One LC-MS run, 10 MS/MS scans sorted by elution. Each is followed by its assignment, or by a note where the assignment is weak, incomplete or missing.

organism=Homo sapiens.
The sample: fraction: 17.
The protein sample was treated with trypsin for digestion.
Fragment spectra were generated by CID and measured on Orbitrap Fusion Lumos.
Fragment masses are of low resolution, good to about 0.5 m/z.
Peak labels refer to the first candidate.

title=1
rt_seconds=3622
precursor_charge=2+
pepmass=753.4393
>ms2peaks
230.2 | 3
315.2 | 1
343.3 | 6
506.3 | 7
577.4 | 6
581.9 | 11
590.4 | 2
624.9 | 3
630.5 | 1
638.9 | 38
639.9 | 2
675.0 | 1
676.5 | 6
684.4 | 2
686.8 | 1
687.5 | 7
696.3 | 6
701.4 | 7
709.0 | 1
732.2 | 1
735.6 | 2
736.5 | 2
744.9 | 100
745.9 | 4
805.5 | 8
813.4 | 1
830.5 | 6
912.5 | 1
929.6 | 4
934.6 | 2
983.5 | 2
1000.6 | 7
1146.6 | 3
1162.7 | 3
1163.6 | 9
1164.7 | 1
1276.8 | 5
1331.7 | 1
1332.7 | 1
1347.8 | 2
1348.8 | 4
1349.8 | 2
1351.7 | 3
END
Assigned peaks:
230.2 → y2 +PN
701.4 → y4 +K[+229.1629]N
830.5 → y5 +E
929.6 → y6 +V
1000.6 → y7 +A
1163.6 → y8 +Y
343.3 → b1 +[+229.1629]-L
506.3 → b2 +Y
577.4 → b3 +A
676.5 → b4 +V
805.5 → b5 +E
1162.7 → b6 +K[+229.1629]
581.9 → b6^2
1276.8 → b7 +N
638.9 → b7^2
687.5 → b8^2 +P
983.5 → y7-17
1146.6 → y8-17
315.2 → a1
744.9 → prec-18^2
1164.7 → y8 iso1
Suggested sequence: [+229.1629]-LYAVEK[+229.1629]NPN
Confidence: 99%
Chemical formula: C63[13C]8H114N14[15N]2O19
Error: -1.0 ppm
Intensity explained: 84%
Taxon: Homo sapiens
Termini: one end was not made by the enzyme

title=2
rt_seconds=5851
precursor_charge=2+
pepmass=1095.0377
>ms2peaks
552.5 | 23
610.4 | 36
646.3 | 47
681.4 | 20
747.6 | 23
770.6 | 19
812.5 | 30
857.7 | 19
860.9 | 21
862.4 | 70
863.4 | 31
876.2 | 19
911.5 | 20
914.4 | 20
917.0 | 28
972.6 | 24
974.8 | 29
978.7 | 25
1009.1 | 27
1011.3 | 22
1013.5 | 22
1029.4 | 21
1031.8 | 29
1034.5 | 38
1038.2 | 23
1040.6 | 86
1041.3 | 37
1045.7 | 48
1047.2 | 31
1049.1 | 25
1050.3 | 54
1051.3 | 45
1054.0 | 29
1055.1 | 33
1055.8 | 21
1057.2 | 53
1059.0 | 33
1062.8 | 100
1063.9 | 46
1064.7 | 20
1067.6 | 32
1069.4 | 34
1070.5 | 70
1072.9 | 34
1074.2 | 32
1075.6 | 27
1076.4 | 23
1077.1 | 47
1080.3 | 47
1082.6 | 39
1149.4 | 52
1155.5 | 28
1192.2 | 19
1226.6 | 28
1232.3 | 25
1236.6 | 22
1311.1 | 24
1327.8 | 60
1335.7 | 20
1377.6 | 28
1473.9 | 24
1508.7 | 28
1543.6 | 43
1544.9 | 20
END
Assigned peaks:
610.4 → y3 +SFK[+229.1629]
681.4 → y4 +A
812.5 → y5 +M
911.5 → y6 +V
1040.6 → y7 +Q[+0.9840]
1155.5 → y8 +D
1226.6 → y9 +A
1327.8 → y10 +T
1543.6 → y12 +TD
646.3 → b4
747.6 → b5 +T
862.4 → b6 +D
1034.5 → b8 +TA
1149.4 → b9 +D
1377.6 → b11 +Q[+0.9840]V
1508.7 → b12 +M
863.4 → b6 iso1
Suggested sequence: [+229.1629]-ETADTDTADQ[+0.9840]VMASFK[+229.1629]
Confidence: 99%
Chemical formula: C87[13C]8H151N19[15N]2O35S
Error: -0.1 ppm
Intensity explained: 31%
Taxon: Homo sapiens

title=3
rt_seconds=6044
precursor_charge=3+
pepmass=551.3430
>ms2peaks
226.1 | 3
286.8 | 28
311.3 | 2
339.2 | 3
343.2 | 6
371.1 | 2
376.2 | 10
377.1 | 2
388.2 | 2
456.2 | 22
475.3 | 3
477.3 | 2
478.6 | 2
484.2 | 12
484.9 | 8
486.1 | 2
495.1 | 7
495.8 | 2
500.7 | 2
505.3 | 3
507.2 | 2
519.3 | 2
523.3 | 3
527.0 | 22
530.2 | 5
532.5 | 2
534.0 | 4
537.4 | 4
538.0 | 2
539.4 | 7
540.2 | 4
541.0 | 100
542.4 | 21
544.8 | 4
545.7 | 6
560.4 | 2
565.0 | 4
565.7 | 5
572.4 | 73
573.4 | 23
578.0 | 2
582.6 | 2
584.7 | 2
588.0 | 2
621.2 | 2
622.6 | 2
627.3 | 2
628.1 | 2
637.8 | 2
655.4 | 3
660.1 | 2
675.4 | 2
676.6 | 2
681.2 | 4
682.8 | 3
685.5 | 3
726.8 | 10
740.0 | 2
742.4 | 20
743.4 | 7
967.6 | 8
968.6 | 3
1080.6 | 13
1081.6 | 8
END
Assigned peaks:
376.2 → y1 +K[+229.1629]
572.4 → y3 +PV
286.8 → y3^2
685.5 → y4 +I
456.2 → y6^2 +PQ[+0.9840]
655.4 → y10^2
343.2 → b1 +[+229.1629]-L
967.6 → b7
484.2 → b7^2
1080.6 → b8 +I
541.0 → b8^2
377.1 → y1 iso1
573.4 → y3 iso1
968.6 → b7 iso1
Suggested sequence: [+229.1629]-LNNGIPQ[+0.9840]IPVK[+229.1629]
Confidence: 40%
Other contenders: [+229.1629]-LNN[+0.9840]GIPQIPVK[+229.1629] 35%
Too few site-determining ions to place the modification firmly.

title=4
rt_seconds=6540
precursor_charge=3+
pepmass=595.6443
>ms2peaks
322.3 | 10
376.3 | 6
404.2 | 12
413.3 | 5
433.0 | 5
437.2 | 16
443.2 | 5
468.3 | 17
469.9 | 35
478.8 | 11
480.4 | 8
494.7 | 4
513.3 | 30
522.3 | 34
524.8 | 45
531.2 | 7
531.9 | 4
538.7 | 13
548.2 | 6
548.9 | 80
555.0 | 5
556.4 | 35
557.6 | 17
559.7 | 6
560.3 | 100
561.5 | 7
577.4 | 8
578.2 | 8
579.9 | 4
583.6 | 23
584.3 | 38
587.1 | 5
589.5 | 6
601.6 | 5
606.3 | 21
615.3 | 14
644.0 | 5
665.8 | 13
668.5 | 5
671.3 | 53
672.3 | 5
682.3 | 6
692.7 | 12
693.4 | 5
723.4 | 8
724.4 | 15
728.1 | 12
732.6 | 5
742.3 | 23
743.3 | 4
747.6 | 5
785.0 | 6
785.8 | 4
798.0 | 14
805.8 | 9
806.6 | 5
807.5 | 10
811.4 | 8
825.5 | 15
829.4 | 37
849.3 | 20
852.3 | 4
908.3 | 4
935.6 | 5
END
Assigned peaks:
322.3 → y2 +FR
437.2 → y3 +D
584.3 → y4 +F
671.3 → y5 +S
742.3 → y6 +A
829.4 → y7 +S
531.2 → y9^2 +TM
615.3 → y11^2 +PA
556.4 → b3 +[+229.1629]-NVI
724.4 → b5 +PA
825.5 → b6 +T
478.8 → b7^2 +M
522.3 → b8^2 +S
732.6 → b12^2
805.8 → b13^2 +F
811.4 → y7-18
606.3 → y11-18^2
807.5 → b6-18
469.9 → b7-18^2
513.3 → b8-18^2
548.9 → b9-18^2
723.4 → b12-18^2
672.3 → y5 iso1
743.3 → y6 iso1
Suggested sequence: [+229.1629]-NVIPATMSASFDFR
Confidence: 99%
Chemical formula: C77[13C]4H126N19[15N]O23S
Error: -1.1 ppm
Intensity explained: 54%
Taxon: Homo sapiens
Termini: one end was not made by the enzyme

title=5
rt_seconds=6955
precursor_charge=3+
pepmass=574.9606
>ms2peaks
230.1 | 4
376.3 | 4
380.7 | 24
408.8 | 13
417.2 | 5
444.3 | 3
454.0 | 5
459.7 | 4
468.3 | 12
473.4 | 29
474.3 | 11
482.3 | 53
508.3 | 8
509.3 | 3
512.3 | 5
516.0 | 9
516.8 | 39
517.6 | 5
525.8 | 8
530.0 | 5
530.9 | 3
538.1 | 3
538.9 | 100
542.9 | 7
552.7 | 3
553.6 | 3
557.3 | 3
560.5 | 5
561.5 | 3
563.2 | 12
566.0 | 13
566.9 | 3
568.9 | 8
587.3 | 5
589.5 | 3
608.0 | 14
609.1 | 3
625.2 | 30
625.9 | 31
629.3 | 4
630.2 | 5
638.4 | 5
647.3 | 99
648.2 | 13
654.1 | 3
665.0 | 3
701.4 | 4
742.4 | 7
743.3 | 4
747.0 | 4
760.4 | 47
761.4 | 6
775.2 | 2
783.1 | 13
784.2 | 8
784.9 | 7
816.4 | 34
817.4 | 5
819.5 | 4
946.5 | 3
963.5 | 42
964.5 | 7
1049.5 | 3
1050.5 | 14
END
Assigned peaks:
417.2 → y3 +QNR
647.3 → y5 +N[+0.9840]D
760.4 → y6 +L
380.7 → y6^2
568.9 → y9^2 +NDF
625.2 → y10^2 +L
701.4 → b4
816.4 → b5 +D
408.8 → b5^2
963.5 → b6 +F
482.3 → b6^2
538.9 → b7^2 +L
629.3 → y5-18
630.2 → y5-17
742.4 → y6-18
946.5 → b6-17
473.4 → b6-18^2
648.2 → y5 iso1
761.4 → y6 iso1
817.4 → b5 iso1
964.5 → b6 iso1
Suggested sequence: [+229.1629]-MLLNDFLN[+0.9840]DQNR
Confidence: 55%
Other contenders: [+229.1629]-MLLNDFLNDQN[+0.9840]R 20%; [+229.1629]-MLLNDFLNDQ[+0.9840]NR 10%
Too few site-determining ions to place the modification firmly.
Taxon: Homo sapiens

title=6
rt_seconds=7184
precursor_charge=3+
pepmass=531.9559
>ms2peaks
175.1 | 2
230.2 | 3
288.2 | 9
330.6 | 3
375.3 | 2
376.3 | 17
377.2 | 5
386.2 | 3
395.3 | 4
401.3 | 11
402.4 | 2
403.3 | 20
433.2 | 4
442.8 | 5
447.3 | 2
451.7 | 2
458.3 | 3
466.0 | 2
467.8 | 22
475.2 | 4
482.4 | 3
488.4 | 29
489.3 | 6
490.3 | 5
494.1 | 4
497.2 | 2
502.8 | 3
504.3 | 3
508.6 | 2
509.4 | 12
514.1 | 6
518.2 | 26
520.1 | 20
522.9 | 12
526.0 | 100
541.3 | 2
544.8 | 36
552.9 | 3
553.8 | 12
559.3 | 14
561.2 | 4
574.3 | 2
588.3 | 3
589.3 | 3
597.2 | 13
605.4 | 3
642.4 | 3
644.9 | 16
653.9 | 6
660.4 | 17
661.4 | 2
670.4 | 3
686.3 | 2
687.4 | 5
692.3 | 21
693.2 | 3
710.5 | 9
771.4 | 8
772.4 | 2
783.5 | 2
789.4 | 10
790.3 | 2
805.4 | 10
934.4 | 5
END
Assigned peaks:
175.1 → y1 +R
288.2 → y2 +L
401.3 → y3 +I
488.4 → y4 +S
559.3 → y5 +A
660.4 → y6 +T
330.6 → y6^2
789.4 → y7 +E
395.3 → y7^2
451.7 → y8^2 +L
561.2 → b3 +[+229.1629]-MAE
692.3 → b4 +M
805.4 → b5 +L
403.3 → b5^2
934.4 → b6 +E
467.8 → b6^2
518.2 → b7^2 +T
553.8 → b8^2 +A
597.2 → b9^2 +S
653.9 → b10^2 +I
710.5 → b11^2 +L
642.4 → y6-18
771.4 → y7-18
509.4 → b7-18^2
544.8 → b8-18^2
588.3 → b9-18^2
644.9 → b10-18^2
526.0 → prec-18^3
402.4 → y3 iso1
489.3 → y4 iso1
661.4 → y6 iso1
693.2 → b4 iso1
790.3 → y7 iso1
Suggested sequence: [+229.1629]-MAEMLETASILR
Confidence: 99%
Chemical formula: C65[13C]4H121N16[15N]O21S2
Error: -0.6 ppm
Intensity explained: 76%
Taxon: Homo sapiens
Termini: one end was not made by the enzyme

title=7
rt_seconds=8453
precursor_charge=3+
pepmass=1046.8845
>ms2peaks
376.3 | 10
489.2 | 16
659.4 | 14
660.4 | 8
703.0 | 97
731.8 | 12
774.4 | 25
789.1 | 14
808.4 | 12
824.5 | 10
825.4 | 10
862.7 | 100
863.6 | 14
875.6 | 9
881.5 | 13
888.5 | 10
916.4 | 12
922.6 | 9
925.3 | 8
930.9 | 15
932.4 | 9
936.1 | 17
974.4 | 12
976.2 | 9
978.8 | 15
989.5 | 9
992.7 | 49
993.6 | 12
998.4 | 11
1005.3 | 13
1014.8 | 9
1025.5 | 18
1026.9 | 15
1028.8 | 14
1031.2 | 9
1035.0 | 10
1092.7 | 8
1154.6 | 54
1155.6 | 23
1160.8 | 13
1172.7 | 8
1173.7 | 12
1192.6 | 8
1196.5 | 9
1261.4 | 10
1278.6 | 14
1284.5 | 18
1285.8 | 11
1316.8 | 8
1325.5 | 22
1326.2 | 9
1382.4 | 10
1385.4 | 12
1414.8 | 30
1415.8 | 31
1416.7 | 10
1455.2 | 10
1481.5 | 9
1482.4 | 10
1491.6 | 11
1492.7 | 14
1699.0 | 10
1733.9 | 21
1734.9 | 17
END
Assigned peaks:
1154.6 → y10
1414.8 → y12 +FL
1733.9 → y15 +GFD
925.3 → y16^2 +D
1160.8 → y19^2 +GK[+229.1629]G
1325.5 → y22^2 +ESI
489.2 → b3 +[+229.1629]-GSD
703.0 → b10^2
862.7 → b13^2 +GFD
936.1 → b14^2 +F
992.7 → b15^2 +L
1385.4 → b22^2
1482.4 → b24^2 +PP
1155.6 → y10 iso1
1415.8 → y12 iso1
1734.9 → y15 iso1
Suggested sequence: [+229.1629]-GSDESIGK[+229.1629]GDGFDFLPQLNSVFPPR via the M+1 peak
Confidence: 98%
Chemical formula: C136[13C]8H219N33[15N]2O43
Intensity explained: 49%
Taxon: Homo sapiens

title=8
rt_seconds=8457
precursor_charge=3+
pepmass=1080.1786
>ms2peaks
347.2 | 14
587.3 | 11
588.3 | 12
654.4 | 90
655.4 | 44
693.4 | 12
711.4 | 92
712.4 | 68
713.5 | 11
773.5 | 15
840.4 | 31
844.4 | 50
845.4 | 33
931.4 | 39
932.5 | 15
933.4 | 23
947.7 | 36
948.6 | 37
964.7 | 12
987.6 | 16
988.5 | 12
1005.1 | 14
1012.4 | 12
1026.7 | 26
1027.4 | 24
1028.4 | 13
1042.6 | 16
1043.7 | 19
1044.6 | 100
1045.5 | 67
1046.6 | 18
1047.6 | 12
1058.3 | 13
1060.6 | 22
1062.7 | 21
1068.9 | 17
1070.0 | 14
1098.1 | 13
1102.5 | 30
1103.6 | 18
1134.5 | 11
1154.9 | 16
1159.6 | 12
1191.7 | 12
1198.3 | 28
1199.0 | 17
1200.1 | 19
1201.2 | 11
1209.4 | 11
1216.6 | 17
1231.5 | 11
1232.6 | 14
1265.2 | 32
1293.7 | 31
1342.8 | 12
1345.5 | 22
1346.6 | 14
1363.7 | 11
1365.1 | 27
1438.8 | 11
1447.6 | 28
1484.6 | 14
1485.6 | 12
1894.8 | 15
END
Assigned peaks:
347.2 → y3 +ATR
654.4 → y6 +PPL
711.4 → y7 +G
840.4 → y8 +E
987.6 → y9 +F
1102.5 → y10 +D
1231.5 → y11 +E
1345.5 → y12 +N
1012.4 → y17^2
1098.1 → y19^2 +N[+0.9840]G
1154.9 → y20^2 +I
1198.3 → y21^2 +S
587.3 → b3 +[+229.1629]-ELD
773.5 → b4 +W
844.4 → b5 +A
931.4 → b6 +S
1044.6 → b7 +I
1159.6 → b8 +N[+0.9840]
1216.6 → b9 +G
1363.7 → b10 +F
947.7 → b14^2
1068.9 → b16^2 +NE
1200.1 → b18^2 +DF
693.4 → y7-18
655.4 → y6 iso1
845.4 → b5 iso1
932.5 → b6 iso1
988.5 → y9 iso1
1045.5 → b7 iso1
1103.6 → y10 iso1
Suggested sequence: [+229.1629]-ELDWASIN[+0.9840]GFC[+57.0215]EQLNEDFEGPPLATR
Confidence: 95%
Chemical formula: C140[13C]4H213N34[15N]O48S
Error: +0.4 ppm
Intensity explained: 58%
Taxon: Homo sapiens

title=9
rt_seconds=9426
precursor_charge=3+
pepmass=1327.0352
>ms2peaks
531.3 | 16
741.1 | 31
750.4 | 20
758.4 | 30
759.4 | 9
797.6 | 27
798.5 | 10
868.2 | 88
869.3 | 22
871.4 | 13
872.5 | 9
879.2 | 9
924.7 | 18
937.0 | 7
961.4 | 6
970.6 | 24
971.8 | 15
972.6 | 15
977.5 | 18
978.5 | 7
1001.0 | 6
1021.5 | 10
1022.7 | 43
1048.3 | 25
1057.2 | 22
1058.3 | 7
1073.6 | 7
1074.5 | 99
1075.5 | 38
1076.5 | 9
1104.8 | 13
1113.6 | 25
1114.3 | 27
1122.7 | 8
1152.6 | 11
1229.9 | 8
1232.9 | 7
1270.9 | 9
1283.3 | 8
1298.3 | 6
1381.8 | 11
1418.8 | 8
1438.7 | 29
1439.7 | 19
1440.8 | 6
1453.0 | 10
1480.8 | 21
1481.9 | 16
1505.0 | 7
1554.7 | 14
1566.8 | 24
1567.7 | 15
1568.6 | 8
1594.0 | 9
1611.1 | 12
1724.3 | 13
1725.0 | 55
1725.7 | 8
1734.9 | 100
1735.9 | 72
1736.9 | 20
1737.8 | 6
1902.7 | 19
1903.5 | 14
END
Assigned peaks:
531.3 → y4
758.4 → y6 +NI
871.4 → y7 +I
970.6 → y8 +V
1438.7 → y12
1566.8 → y14 +GA
1734.9 → y16 +PA
868.2 → y16^2
924.7 → y17^2 +L
1453.0 → y27^2
750.4 → b4
961.4 → b6 +PN
1074.5 → b7 +L
1381.8 → b10 +PPL
1480.8 → b11 +V
741.1 → b11^2
1594.0 → b12 +L
797.6 → b12^2
879.2 → b13^2 +Y
1022.7 → b16^2 +DAT
1122.7 → b18^2 +SL
1270.9 → b22^2
1505.0 → b26^2
1554.7 → b27^2 +V
1611.1 → b28^2 +I
1724.3 → b30^2 +NI
1902.7 → b33^2 +DQI
1057.2 → b17-18^2
1113.6 → b18-18^2
759.4 → y6 iso1
872.5 → y7 iso1
1075.5 → b7 iso1
1439.7 → y12 iso1
1481.9 → b11 iso1
1567.7 → y14 iso1
1735.9 → y16 iso1
Suggested sequence: [+229.1629]-FM[+15.9949]PEPNLPPLVLYDATSLPAGADPQQVINIDQIR via the M+1 peak
Confidence: 80%
Other contenders: [+229.1629]-FMP[+15.9949]EPNLPPLVLYDATSLPAGADPQQVINIDQIR via the M+1 peak 5%
Too few site-determining ions to place the modification firmly.
Taxon: Homo sapiens

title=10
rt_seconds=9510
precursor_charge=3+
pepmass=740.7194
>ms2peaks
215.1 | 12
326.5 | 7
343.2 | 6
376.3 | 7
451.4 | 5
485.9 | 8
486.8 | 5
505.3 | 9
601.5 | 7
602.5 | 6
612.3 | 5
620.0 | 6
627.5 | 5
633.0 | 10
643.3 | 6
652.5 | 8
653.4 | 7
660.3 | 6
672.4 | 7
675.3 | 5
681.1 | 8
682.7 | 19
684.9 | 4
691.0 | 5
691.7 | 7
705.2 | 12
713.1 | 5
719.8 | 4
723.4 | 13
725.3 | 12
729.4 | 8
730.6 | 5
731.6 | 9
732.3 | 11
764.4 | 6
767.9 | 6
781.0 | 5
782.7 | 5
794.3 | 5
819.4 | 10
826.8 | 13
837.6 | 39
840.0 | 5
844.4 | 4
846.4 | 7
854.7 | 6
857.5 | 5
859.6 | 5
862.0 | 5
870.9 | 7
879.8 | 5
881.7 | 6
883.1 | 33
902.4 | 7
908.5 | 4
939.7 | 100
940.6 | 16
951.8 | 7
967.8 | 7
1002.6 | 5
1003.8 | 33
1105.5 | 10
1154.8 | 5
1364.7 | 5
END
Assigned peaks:
215.1 → y2 +PV
729.4 → y6
857.5 → y7 +Q
1002.6 → b7
633.0 → b9^2 +DF
682.7 → b10^2 +V
826.8 → b12^2 +QC[+57.0215]
883.1 → b13^2 +I
939.7 → b14^2 +I
1003.8 → b15^2 +Q
Suggested sequence: [+229.1629]-LTDQDVTDFVQC[+57.0215]IIQPV
Confidence: 85%
Chemical formula: C95[13C]4H159N22[15N]O32S
Error: +0.8 ppm
Intensity explained: 37%
Taxon: Homo sapiens
Termini: one end was not made by the enzyme